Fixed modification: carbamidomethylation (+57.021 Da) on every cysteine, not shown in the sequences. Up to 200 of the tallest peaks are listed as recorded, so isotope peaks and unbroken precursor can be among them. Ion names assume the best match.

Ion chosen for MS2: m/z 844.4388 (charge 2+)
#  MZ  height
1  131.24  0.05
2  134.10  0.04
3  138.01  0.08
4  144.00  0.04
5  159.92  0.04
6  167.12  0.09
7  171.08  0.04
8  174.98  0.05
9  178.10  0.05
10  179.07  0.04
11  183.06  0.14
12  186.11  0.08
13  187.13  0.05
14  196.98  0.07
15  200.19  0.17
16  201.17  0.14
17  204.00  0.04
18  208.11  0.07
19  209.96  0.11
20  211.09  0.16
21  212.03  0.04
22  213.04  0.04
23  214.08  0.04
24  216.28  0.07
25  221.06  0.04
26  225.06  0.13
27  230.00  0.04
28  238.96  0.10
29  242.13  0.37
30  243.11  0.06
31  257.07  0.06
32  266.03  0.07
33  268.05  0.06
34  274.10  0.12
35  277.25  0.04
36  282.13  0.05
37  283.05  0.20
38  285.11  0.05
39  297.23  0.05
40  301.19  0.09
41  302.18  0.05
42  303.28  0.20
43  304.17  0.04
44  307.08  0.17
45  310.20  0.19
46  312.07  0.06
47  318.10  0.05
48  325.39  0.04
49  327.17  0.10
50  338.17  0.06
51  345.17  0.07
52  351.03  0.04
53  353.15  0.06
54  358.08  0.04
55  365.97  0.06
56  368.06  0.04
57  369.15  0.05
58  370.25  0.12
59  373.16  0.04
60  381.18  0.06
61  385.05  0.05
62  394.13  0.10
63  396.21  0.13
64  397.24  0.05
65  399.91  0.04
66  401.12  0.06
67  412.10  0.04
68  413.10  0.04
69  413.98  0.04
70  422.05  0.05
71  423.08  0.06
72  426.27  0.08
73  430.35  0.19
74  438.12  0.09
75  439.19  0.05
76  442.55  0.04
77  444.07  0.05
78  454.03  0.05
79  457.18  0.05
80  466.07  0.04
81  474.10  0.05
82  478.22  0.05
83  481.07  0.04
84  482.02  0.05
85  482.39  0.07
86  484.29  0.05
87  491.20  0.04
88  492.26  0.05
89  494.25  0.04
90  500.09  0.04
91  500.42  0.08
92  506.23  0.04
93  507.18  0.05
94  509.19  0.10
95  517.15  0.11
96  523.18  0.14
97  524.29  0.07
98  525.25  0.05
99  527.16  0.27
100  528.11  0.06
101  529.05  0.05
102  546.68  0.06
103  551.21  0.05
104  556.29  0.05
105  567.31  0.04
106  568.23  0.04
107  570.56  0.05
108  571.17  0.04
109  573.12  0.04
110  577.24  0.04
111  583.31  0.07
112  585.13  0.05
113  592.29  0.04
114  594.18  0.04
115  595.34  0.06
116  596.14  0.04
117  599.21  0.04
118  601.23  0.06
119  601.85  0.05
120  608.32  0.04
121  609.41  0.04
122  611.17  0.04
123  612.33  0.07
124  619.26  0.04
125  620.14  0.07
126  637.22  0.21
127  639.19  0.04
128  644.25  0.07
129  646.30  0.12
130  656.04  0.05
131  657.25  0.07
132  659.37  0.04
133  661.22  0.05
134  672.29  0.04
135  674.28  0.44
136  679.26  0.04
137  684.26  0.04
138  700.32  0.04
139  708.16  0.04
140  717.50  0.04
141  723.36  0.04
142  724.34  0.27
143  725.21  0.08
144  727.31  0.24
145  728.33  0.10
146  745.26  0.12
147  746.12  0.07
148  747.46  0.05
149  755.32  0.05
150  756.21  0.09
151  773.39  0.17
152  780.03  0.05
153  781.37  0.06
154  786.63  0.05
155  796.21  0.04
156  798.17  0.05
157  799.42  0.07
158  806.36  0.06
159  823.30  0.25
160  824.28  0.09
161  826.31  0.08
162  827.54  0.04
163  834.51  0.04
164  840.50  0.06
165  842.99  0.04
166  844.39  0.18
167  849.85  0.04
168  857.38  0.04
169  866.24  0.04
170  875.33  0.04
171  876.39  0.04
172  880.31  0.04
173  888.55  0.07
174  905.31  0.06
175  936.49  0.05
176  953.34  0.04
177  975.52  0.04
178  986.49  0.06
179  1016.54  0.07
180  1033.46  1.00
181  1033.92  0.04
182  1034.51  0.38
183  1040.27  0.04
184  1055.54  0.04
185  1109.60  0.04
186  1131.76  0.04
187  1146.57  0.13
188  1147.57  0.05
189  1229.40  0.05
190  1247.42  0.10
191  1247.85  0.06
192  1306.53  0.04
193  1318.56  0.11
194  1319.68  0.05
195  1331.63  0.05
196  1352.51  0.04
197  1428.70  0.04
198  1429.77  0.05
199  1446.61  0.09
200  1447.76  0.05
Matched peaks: 307.08 (y2); 422.05 (y3); 523.18 (y4); 637.22 (y5); 724.34 (y6); 823.30 (y7); 1033.46 (y9); 517.15 (y9 2+); 1146.57 (y10); 1318.56 (y12); 1446.61 (y13); 242.13 (b2); 370.25 (b3); 619.26 (y5-H2O); 1428.70 (y13-H2O); 225.06 (b2-NH3); 353.15 (b3-NH3); 725.21 (y6 iso1); 824.28 (y7 iso1); 1319.68 (y12 iso1); 1447.76 (y13 iso1)
Sequence: LQQATLPIVSNTDCK
Assignment confidence: firm, 99%
Modified residues: only the fixed ones
Theoretical neutral mass: 1686.8611 Da
Intensity explained: 23%
Backbone bonds with an ion: 10 of 14
Precursor neutral mass: 1686.863 Da

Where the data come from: Digested with trypsin. MS2 fragmentation method: HCD. MS2 resolution: low (0.5 m/z tolerance).